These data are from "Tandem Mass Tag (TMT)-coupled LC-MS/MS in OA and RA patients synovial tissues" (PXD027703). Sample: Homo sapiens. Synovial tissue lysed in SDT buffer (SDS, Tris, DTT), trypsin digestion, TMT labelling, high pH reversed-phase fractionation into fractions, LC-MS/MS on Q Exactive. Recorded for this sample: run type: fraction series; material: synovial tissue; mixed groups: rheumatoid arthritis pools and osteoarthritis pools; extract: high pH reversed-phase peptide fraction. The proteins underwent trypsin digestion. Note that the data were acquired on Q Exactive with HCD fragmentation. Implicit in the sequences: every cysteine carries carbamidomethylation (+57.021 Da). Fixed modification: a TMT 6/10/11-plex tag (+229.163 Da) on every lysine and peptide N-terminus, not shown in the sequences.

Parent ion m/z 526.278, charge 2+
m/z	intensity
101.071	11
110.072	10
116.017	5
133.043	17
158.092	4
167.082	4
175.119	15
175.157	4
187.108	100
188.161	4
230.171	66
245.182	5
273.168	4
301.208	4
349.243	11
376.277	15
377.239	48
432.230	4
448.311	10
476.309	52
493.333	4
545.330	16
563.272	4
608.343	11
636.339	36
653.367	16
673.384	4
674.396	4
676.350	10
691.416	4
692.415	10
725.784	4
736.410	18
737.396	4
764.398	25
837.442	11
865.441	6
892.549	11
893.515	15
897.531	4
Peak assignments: imm Q = 101.071, imm C(cam) = 133.043, y2 = 187.108, whole tag = 230.171, a1 = 349.243, b1 = 377.239, a2 = 448.311, b2 = 476.309, a3 = 608.343, b3 = 636.339, b4 = 764.398, b5 = 865.441
Ranked matches:
1. FVCQTPA (0.95)
Modified residues: only the fixed ones
Share of listed intensity explained: 64%
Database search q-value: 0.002
Taxon: Homo sapiens
Residues whose order the peaks leave open: P6-A7